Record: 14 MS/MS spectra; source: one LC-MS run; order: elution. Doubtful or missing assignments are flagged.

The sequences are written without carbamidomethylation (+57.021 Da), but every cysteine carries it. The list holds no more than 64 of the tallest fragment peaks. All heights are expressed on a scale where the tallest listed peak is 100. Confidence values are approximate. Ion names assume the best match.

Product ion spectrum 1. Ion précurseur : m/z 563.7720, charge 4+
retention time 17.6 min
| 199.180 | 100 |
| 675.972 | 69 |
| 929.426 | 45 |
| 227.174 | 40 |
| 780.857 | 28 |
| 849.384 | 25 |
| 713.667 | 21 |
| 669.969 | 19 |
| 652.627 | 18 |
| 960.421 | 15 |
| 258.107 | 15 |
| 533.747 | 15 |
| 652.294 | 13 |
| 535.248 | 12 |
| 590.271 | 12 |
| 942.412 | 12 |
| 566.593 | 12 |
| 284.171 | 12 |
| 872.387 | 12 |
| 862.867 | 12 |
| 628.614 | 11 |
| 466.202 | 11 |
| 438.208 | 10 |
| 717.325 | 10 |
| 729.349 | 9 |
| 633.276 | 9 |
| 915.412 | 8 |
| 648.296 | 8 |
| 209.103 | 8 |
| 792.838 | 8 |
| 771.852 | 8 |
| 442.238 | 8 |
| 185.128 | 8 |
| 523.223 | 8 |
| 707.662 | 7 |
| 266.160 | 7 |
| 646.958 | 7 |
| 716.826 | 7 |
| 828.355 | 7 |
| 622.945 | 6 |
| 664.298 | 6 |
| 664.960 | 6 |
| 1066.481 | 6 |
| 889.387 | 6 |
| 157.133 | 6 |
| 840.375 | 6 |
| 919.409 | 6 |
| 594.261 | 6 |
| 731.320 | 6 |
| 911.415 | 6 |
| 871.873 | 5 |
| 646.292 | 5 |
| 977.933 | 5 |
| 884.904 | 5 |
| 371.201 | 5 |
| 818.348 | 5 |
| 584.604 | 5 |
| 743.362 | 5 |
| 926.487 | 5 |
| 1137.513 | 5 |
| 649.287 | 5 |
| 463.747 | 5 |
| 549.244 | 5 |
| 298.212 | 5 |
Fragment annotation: y2 284.171; y3 371.201; y4 442.238; y7 729.349; y9 929.426; y10 1066.481; y10++ 533.747; y11 1137.513; y13++ 648.296; y14++ 716.826; y16++ 780.857; y17++ 849.384; y17+++ 566.593; y18++ 884.904; y18+++ 590.271; y19++ 942.412; y19+++ 628.614; y20++ 977.933; y20+++ 652.294; y21+++ 675.972; y22+++ 713.667; b2 227.174; b3 298.212; y2-H2O 266.160; y9-H2O 911.415; y16-H2O++ 771.852; y17-H2O++ 840.375; a2 199.180; internal-LA-CO 157.133; internal-LA 185.128; internal-AH 209.103; internal-AAD 258.107; y20+++ isotope 652.627; y14++ isotope 717.325
Interpretation: ILAADAHGAHGTAHGE[Methyl]SAEASHK - 0.50; or ILAADAHGAHGTAHGESAE[Methyl]ASHK - 0.35; or something else - 0.15
The peaks do not settle the modification site.

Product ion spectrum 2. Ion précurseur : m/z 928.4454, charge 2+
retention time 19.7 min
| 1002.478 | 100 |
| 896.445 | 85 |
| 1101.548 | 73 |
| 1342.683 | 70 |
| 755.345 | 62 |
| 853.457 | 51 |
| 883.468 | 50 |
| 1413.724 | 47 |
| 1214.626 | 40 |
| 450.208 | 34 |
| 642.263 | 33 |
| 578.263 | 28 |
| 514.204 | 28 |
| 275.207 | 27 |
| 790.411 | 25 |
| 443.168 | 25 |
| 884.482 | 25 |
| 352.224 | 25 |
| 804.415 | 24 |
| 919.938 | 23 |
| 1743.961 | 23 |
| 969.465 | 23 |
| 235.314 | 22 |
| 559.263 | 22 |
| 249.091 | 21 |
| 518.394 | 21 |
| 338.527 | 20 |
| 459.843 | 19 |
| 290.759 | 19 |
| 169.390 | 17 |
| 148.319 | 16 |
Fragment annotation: y2 275.207; y11 1002.478; y12 1101.548; y13 1214.626; y15 1342.683; y16 1413.724; b2 249.091; b4 443.168; b5 514.204; b7 642.263; b8 755.345; b5-CH4SO 450.208; b7-CH4SO 578.263; b9-CH4SO 790.411; precursor-CH4SO++ 896.445; precursor-NH3++ 919.938
Interpretation: TM[Oxidation]GHAGAIVGGSD[Dehydrated]DTAAAKK - 0.15; or TM[Oxidation]GHAGAIVGGSDD[Dehydrated]TAAAKK - 0.15; or TM[Oxidation]GHAGAIVGGSDDT[Dehydrated]AAAKK - 0.05; or TM[Oxidation]GHAGAIVGGS[Dehydrated]DDTAAAKK - 0.05; or something else - 0.60
The peaks do not settle the modification site.

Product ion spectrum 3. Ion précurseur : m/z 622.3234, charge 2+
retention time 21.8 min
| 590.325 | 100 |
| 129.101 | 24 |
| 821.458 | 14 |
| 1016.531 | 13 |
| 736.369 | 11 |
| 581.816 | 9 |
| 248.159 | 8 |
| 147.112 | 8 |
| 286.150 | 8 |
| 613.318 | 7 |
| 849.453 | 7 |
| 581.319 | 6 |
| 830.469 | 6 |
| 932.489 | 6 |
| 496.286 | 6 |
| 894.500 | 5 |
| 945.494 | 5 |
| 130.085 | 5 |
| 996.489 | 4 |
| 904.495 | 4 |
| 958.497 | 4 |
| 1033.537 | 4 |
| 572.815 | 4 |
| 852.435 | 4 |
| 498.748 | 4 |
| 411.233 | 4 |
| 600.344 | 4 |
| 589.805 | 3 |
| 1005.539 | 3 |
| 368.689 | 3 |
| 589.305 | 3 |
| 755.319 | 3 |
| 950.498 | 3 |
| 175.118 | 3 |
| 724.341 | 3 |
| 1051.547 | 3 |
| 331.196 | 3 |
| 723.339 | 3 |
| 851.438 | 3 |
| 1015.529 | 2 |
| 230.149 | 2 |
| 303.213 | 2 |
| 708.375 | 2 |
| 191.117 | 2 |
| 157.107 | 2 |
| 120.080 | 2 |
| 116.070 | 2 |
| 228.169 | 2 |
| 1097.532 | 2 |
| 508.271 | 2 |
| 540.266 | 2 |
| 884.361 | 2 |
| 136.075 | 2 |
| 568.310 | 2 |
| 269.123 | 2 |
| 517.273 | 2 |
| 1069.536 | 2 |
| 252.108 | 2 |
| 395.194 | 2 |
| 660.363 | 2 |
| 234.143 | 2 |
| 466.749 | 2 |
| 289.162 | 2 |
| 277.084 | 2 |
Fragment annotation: y1 147.112; y2 248.159; y3 395.194; y8 958.497; b2 286.150; b4 496.286; b6 736.369; b6++ 368.689; b7 849.453; b8 996.489; b8++ 498.748; b9 1097.532; y1-H2O 129.101; y1-NH3 130.085; y2-H2O 230.149; y3-CH4SO 331.196; y8-CH4SO 894.500; y9-H2O 1069.536; b2-NH3 269.123; b8-CH4SO 932.489; b9-CH4SO 1033.537; b9-H2O++ 540.266; a6 708.375; a7 821.458; precursor-CH4SO++ 590.325; precursor-H2O++ 613.318
Interpretation: REPISH[Oxidation]IM[Oxidation]TK - 0.70; or something else - 0.30

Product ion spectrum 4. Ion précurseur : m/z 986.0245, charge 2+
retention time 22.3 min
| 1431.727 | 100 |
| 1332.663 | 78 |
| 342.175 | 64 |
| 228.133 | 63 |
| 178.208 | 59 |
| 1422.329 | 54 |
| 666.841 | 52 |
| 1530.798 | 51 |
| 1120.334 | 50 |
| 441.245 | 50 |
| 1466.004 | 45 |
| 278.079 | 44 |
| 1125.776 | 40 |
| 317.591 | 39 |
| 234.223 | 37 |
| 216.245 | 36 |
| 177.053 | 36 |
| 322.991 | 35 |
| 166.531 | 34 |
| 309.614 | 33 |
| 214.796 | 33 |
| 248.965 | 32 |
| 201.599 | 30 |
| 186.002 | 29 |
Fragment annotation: y12 1332.663; y12++ 666.841; y13 1431.727; y14 1530.798; b2 228.133; b3 342.175; b4 441.245
Interpretation: NLNVVVGSEHTHGAQK[Dimethyl]PR - 0.25; or NLNVVVGSEHTHGAQKPR[Dimethyl] - 0.05; or something else - 0.70
The peaks do not settle the modification site.

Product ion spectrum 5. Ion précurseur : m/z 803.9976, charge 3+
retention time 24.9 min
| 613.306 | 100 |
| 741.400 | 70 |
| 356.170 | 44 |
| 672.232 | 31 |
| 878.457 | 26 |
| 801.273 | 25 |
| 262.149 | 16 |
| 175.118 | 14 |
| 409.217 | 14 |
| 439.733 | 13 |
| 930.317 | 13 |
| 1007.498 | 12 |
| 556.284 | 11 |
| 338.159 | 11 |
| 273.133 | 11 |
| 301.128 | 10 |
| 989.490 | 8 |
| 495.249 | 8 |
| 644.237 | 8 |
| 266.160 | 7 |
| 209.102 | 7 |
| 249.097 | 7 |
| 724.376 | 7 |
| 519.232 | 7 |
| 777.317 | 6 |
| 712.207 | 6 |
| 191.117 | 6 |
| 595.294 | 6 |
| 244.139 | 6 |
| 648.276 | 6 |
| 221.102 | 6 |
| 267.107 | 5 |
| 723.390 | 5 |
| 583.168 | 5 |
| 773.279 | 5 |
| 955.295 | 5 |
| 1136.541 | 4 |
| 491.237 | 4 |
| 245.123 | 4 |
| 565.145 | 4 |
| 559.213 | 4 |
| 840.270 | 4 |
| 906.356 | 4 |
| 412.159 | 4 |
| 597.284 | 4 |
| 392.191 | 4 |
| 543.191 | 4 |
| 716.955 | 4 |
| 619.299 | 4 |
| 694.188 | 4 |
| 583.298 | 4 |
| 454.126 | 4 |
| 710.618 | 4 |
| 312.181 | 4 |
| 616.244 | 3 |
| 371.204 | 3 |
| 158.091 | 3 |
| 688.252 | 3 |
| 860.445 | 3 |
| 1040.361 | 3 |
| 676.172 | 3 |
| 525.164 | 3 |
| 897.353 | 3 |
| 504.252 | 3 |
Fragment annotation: y1 175.118; y2 262.149; y3 409.217; y4 556.284; y5 613.306; y6 741.400; y6++ 371.204; y7 878.457; y7++ 439.733; y8 1007.498; y8++ 504.252; y9 1136.541; y10++ 619.299; b3 356.170; b4 519.232; b5 672.232; b6 801.273; b7 930.317; y1-NH3 158.091; y2-H2O 244.139; y2-NH3 245.123; y3-NH3 392.191; y5-H2O 595.294; y6-H2O 723.390; y6-NH3 724.376; y7-H2O 860.445; y8-H2O 989.490; y8-H2O++ 495.249; b3-H2O 338.159; b8-H2O 1040.361; a2 191.117; a4 491.237; a5 644.237; a6 773.279; internal-AH 209.102; internal-EH-H2O 249.097; internal-HK 266.160; internal-EH 267.107; internal-HY-CO 273.133; internal-HY 301.128; internal-HYE[Cation:Al] 454.126; internal-AHYE[Cation:Al] 525.164; internal-HYE[Cation:Al]E 583.168
Interpretation: FAHYEEEQDTEEHKGFFSR, carrying an aluminium ion in place of three protons (+23.958 Da) at an undetermined site - 0.90

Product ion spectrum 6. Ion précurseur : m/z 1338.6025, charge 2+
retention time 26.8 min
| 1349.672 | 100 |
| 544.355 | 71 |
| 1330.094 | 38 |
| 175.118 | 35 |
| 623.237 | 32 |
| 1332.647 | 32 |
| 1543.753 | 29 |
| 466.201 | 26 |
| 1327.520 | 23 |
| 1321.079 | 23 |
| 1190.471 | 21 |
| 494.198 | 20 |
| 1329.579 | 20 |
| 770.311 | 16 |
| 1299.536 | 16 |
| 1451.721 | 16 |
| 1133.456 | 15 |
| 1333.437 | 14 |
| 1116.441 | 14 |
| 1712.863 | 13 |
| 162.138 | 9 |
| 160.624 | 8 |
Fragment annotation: y1 175.118; y4 544.355; y11 1349.672; y13 1543.753; b4 494.198; b5 623.237; b6 770.311; b9 1133.456; b10 1190.471; b11 1327.520; y11-NH3 1332.647; a4 466.201; a11 1299.536; precursor-NH3++ 1330.094
Interpretation: [Acetyl]-AENHEFSFEGHPNNTTYDQLKR - 0.40; or something else - 0.60

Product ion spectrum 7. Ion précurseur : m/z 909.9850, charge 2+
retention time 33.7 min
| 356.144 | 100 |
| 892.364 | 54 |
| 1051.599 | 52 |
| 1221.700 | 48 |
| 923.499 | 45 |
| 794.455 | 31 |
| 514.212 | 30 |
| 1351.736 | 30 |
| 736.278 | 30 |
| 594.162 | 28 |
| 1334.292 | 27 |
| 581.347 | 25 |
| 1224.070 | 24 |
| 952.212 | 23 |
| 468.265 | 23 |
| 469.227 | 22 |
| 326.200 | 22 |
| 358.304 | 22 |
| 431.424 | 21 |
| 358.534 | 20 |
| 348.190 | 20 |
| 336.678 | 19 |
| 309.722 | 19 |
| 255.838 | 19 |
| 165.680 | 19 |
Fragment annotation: y4 468.265; y5 581.347; y7 794.455; y8 923.499; y9 1051.599; y11 1221.700; b3 356.144; b4 469.227
Interpretation: [Delta:H(2)C(2)]-VDDLEGLKENVIVGHR - 0.90

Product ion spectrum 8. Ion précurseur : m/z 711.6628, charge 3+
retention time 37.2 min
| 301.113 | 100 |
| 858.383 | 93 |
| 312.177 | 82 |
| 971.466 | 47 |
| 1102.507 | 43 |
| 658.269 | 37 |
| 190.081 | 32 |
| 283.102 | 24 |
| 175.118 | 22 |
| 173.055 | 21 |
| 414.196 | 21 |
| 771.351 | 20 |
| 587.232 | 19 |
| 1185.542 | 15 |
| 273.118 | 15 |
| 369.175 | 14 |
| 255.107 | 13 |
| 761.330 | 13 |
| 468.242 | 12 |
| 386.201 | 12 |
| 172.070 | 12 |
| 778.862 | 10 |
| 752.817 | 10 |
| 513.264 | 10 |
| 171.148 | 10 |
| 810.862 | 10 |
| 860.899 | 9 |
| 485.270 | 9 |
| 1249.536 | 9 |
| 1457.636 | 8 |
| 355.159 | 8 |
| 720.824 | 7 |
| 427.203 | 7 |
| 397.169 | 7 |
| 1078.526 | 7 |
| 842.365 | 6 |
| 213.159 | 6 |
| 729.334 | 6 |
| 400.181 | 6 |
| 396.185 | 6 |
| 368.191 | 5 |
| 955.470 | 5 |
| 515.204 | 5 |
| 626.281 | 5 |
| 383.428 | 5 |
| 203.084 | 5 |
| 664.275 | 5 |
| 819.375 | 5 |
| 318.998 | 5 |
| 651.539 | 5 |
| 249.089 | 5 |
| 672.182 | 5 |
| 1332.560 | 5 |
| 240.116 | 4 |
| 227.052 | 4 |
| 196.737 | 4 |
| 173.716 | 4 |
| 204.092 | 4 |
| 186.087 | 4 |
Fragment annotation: y1 175.118; y2 312.177; y3 427.203; y4 587.232; y5 658.269; y6 771.351; y7 858.383; y8 971.466; y9 1102.507; y10 1249.536; y13++ 761.330; y14++ 810.862; b2 173.055; b3 301.113; b4 414.196; b5 513.264; y10-CH4SO 1185.542; y13-CH4SO++ 729.334; y13-NH3++ 752.817; y14-CH4SO++ 778.862; b3-H2O 283.102; b4-H2O 396.185; b4-NH3 397.169; a3 273.118; a4 386.201; a5 485.270; internal-GN 172.070; internal-GQ 186.087; internal-IV 213.159; internal-TM[Oxidation] 249.089
Interpretation: N[Deamidated]GQIVVGNTM[Oxidation]MLSLACDHR - 0.90

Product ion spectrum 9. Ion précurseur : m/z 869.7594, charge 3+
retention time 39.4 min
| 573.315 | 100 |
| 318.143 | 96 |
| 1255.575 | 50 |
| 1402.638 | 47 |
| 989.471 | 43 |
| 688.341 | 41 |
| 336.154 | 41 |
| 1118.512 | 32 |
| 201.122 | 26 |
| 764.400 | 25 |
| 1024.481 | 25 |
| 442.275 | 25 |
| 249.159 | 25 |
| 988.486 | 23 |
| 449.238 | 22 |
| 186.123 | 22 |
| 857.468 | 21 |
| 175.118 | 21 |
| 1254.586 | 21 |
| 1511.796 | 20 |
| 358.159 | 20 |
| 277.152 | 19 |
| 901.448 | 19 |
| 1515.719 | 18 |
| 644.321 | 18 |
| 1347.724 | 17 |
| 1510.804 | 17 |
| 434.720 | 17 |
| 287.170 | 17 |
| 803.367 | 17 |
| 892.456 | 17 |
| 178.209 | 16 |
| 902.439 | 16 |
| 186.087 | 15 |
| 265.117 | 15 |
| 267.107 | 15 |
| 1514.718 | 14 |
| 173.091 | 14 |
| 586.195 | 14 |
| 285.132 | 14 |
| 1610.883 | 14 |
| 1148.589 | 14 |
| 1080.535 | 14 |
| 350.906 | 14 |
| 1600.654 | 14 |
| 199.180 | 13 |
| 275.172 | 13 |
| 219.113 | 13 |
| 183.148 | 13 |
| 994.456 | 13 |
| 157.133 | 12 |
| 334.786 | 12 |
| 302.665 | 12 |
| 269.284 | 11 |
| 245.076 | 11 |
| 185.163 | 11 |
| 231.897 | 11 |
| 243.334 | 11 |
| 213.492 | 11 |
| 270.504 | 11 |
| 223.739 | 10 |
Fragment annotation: y1 175.118; y4 442.275; y5 573.315; y6 688.341; y7 803.367; y8 902.439; y9 989.471; y10 1118.512; y11 1255.575; y12 1402.638; y13 1515.719; y16++ 901.448; b2 173.091; b3 336.154; b4 449.238; b3-H2O 318.143; internal-GK 186.123; internal-DE 245.076; internal-YL-CO 249.159; internal-TY 265.117; internal-HE 267.107; internal-YL 277.152; internal-FH 285.132; internal-TGK 287.170; internal-IDE 358.159
Interpretation: ATYLIDETGKIFHESVN[Deamidated]DMPLGR - 0.99

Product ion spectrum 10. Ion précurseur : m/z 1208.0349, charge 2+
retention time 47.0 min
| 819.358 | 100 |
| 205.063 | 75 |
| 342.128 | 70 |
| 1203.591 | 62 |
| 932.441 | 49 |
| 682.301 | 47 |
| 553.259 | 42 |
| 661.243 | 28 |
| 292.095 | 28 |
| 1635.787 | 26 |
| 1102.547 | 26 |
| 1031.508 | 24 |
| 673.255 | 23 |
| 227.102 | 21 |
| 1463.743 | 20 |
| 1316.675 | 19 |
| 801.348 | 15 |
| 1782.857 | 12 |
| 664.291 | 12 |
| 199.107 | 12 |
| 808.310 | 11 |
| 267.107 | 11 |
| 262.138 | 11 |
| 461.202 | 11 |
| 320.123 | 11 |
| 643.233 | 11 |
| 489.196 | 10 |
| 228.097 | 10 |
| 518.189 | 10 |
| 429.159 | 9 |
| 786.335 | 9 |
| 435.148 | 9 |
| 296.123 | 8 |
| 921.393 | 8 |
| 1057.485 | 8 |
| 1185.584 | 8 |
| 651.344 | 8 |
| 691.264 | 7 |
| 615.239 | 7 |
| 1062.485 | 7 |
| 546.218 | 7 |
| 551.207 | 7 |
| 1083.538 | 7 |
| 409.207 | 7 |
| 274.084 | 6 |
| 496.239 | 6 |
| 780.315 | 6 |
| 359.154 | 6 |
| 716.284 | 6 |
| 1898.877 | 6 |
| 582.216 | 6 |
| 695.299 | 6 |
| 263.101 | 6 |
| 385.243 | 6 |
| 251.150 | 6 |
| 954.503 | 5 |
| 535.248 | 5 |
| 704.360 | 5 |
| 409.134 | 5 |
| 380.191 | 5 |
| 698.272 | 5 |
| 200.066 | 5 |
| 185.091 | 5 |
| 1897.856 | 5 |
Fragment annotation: y2 262.138; y3 409.207; y4 496.239; y5 553.259; y6 682.301; y7 819.358; y8 932.441; y9 1031.508; y10 1102.547; y11 1203.591; y12 1316.675; y13 1463.743; y15 1635.787; y16 1782.857; y19++ 1062.485; b2 205.063; b3 292.095; b5 518.189; y5-H2O 535.248; y6-H2O 664.291; y7-H2O 801.348; y11-H2O 1185.584; b3-CH4SO 228.097; b3-H2O 274.084; b7-CH4SO 716.284; internal-SP 185.091; internal-PE-CO 199.107; internal-PE 227.102; internal-IH 251.150; internal-DF 263.101; internal-HE 267.107; internal-DFG 320.123; internal-PED 342.128; internal-IHE 380.191; internal-ITAV 385.243; internal-SPED 429.159; internal-DFGN[Deamidated] 435.148; internal-PEDF 489.196; internal-PEDFG 546.218; internal-PEDFGN[Deamidated] 661.243
Interpretation: M[Oxidation]GSPEDFGN[Deamidated]FITAVIHEGSFDK - 0.95

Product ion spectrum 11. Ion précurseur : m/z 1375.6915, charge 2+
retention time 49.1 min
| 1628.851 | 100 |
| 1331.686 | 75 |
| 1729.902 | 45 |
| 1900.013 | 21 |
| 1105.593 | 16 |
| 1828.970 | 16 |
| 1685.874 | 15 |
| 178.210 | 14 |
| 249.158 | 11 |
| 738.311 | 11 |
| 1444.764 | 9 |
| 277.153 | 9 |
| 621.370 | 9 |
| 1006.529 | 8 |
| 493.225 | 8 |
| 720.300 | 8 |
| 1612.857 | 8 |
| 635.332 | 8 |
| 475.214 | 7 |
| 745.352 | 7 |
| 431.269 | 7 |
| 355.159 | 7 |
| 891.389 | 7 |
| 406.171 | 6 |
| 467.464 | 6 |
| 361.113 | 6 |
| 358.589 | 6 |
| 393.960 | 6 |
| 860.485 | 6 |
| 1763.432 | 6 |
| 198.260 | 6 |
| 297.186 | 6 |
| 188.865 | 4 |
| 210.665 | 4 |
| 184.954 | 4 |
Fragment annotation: y5 621.370; y8 1006.529; y9 1105.593; y11 1331.686; y12 1444.764; y14 1628.851; y15 1729.902; y16 1828.970; y17 1900.013; b2 277.153; b4 493.225; b7 738.311; b4-H2O 475.214; b7-H2O 720.300; a2 249.158; internal-DMGG 361.113
Interpretation: YITDMGGIAVTPSIPEVQQEFASLR[Dimethyl] - 0.80; or something else - 0.20

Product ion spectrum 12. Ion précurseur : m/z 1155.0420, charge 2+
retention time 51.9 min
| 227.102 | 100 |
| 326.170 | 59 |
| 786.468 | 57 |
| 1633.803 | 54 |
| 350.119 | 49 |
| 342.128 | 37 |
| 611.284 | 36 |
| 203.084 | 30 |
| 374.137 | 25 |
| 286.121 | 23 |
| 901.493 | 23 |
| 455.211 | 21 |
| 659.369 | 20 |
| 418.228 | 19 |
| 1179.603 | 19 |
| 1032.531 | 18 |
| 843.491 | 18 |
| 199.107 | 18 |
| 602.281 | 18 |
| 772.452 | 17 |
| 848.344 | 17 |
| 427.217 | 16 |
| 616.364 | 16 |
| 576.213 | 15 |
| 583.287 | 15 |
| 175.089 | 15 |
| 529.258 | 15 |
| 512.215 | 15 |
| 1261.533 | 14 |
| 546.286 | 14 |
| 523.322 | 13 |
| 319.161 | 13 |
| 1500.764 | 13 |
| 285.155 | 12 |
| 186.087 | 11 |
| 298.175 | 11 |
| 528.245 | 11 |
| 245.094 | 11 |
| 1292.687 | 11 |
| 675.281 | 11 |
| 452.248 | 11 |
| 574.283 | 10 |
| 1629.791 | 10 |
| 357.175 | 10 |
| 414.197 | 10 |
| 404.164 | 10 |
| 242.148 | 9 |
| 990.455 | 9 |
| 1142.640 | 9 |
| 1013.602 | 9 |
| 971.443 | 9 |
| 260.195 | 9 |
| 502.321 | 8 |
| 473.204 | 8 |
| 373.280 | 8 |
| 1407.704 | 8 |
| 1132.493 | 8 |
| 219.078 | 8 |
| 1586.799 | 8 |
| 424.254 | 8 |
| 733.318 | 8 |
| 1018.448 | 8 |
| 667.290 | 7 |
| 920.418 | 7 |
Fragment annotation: y2 260.195; y3 373.280; y4 502.321; y5 616.364; y7 786.468; y8 901.493; y9 1032.531; y10 1179.603; y11 1292.687; y12 1407.704; y14 1633.803; b2 203.084; b3 350.119; b5 576.213; b6 675.281; b3-CH4SO 286.121; b5-CH4SO 512.215; b6-CH4SO 611.284; a2 175.089; internal-GLN 285.155; internal-PEV 326.170; internal-PED 342.128; internal-LNE 357.175; internal-M[Oxidation]PE 374.137; internal-GLNE 414.197; internal-EVPE 455.211; internal-M[Oxidation]PEV 473.204; internal-PEDIF 602.281; internal-PEVPED 667.290; internal-PEDIFM 733.318
Interpretation: MAM[Oxidation]PEVPEDIFMDGLNELLK isolated at M+1 - 0.75; or M[Oxidation]AMPEVPEDIFMDGLNELLK isolated at M+1 - 0.20
The peaks do not settle the modification site.

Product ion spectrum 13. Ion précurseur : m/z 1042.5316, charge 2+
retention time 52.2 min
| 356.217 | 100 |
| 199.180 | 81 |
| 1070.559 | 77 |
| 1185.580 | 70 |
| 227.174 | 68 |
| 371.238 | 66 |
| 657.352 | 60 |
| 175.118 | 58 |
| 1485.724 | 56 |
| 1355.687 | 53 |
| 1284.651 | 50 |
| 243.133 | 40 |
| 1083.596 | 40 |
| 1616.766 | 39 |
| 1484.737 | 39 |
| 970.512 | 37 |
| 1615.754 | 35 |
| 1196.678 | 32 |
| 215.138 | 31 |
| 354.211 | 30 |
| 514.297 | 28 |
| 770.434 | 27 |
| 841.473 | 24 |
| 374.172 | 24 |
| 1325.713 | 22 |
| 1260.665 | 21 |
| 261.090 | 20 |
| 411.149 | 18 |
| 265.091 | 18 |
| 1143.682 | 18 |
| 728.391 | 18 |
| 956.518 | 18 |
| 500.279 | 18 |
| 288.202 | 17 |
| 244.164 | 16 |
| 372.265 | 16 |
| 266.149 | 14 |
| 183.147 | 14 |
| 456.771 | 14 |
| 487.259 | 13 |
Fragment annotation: none made
Interpretation: unidentified

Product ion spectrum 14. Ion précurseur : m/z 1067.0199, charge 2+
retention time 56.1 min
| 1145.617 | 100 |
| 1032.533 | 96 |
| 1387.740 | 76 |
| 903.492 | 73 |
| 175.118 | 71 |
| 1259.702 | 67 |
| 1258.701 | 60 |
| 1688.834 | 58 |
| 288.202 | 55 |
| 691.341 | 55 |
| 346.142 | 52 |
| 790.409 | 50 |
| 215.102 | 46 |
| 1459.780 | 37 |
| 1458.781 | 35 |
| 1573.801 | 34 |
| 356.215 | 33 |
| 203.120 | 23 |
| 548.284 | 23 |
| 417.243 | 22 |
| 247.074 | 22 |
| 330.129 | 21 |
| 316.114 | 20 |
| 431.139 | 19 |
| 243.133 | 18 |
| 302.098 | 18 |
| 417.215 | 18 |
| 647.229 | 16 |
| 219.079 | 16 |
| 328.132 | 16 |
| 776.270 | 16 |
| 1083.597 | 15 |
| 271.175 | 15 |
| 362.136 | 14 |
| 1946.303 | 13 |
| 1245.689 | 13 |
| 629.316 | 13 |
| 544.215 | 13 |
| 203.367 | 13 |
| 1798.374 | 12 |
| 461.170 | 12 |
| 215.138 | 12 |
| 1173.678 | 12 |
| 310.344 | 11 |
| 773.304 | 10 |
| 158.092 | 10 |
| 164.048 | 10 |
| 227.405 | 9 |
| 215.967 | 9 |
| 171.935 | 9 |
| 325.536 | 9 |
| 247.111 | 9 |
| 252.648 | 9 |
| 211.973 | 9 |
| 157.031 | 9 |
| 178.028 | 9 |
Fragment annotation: y1 175.118; y2 288.202; y3 417.243; y4 548.284; y5 691.341; y6 790.409; y7 903.492; y8 1032.533; y9 1145.617; y10 1258.701; y11 1387.740; y12 1458.781; y13 1573.801; y14 1688.834; b2 215.102; b3 346.142; y1-NH3 158.092; y2-NH3 271.175; b3-H2O 328.132; internal-EL-CO 215.138; internal-DM-CO 219.079; internal-EL 243.133; internal-DM 247.074; internal-DDA 302.098; internal-DAE 316.114; internal-VDD 330.129; internal-ELL 356.215; internal-DDAE 431.139; internal-DMVD 461.170; y10 isotope 1259.702; y12 isotope 1459.780
Interpretation: VDMVDDAELLELVE[Methyl]MEIR - 0.90

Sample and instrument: The material is from Flavobacterium johnsoniae UW101. For digestion, trypsin was used. Analysis was carried out on Orbitrap Fusion Lumos.